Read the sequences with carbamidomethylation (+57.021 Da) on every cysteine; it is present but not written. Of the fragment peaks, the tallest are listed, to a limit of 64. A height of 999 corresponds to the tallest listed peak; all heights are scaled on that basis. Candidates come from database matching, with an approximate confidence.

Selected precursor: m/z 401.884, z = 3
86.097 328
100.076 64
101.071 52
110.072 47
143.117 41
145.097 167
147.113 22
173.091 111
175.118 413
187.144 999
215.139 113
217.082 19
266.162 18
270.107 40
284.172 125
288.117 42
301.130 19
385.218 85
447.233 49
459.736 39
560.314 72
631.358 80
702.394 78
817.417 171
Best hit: TLATDAALYHK
Conf.: firm
Elemental formula: C54H86N14O17
Theoretical neutral mass: 1202.6295 Da
Explained intensity: 80%
Taxon: Pseudomonas putida
Neutral mass: 1202.630 Da
Matched peaks: imm. L/I 86.097, imm. H 110.072, internal AT-CO 145.097, y1 147.113, internal AT 173.091, a2 187.144, b2 215.139, internal TD 217.082, y2-H2O 266.162, internal ATD-H2O 270.107, y2 284.172, internal ATD 288.117, internal YH 301.130, y3 447.233, y8^2+ 459.736, y4 560.314, y5 631.358, y6 702.394, y7 817.417

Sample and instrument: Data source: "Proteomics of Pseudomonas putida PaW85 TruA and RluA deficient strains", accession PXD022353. This one is from Pseudomonas putida KT2440. Recorded for this sample: strain: PaW85 (KT2440 isogenic); material: whole cells; genotype: truA deletion; medium: M9 glucose + casamino acids; time: mid-log phase. Digestion protease: trypsin. Instrument | LTQ Orbitrap XL.